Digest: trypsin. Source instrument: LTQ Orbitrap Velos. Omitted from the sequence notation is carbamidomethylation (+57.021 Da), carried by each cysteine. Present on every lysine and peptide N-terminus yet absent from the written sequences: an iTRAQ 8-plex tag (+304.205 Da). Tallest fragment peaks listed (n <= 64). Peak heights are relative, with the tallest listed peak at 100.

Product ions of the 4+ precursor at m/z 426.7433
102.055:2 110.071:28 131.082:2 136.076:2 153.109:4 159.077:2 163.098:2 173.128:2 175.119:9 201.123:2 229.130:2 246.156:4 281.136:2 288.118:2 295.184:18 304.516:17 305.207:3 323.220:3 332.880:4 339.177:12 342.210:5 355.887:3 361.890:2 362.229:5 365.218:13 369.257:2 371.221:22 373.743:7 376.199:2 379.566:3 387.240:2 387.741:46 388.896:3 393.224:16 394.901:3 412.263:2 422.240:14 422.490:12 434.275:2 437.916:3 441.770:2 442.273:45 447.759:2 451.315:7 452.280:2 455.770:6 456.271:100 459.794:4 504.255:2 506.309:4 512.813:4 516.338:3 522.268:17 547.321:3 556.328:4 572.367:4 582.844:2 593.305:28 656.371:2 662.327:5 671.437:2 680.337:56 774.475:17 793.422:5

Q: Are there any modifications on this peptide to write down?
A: No modifications to list.

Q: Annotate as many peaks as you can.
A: 102.06 (imm(E)); 110.07 (imm(H)); 131.08 (internal-SA-CO); 159.08 (internal-SA); 173.13 (internal-LS-CO); 175.12 (y1); 201.12 (internal-LS); 229.13 (y2-NH3); 246.16 (y2); 288.12 (internal-SAE); 304.52 (b5 3+); 323.22 (b3 2+); 342.21 (b6 3+); 371.22 (b7 3+); 376.20 (y3-NH3); 387.74 (b4 2+); 393.22 (y3); 394.90 (b8 3+); 422.24 (p-H2O 4+); 422.49 (p-NH3 4+); 437.92 (b9 3+); 447.76 (b5-NH3 2+); 456.27 (b5 2+); 504.26 (y4-H2O); 512.81 (b6 2+); 522.27 (y4); 547.32 (b7-H2O 2+); 556.33 (b7 2+); 582.84 (b8-H2O 2+); 593.31 (y5); 656.37 (b9 2+); 662.33 (y6-H2O); 680.34 (y6); 774.48 (b4); 793.42 (y7)

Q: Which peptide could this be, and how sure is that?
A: {"RIAEHLSAEFAR": "99%"}

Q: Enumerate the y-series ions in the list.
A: y1, y2, y3, y4, y5, y6 and y7.

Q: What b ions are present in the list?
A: b3, b4, b5, b6, b7, b8 and b9.